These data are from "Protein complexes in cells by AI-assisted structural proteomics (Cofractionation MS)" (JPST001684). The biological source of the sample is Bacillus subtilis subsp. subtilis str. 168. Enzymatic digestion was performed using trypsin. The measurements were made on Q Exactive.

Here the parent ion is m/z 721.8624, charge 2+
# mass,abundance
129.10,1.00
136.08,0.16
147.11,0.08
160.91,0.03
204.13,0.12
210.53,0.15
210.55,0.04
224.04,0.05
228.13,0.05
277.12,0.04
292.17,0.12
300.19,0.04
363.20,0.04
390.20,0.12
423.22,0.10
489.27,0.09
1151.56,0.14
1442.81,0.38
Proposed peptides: {"YKADEAYLVGEGK": "99%"}
Modifications: none; Calculated mass: 1441.7089 Da; Error: +0.9 ppm; Cleavages seen: 6 of 12; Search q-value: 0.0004; Order not shown by the fragments: Y1-K2, D4-L8, G10-E11
Peak labels:
147.11  y1
204.13  y2
390.20  y4
489.27  y5
1151.56  y11
292.17  b2
363.20  b3
129.10  y1-18
136.08  Y immonium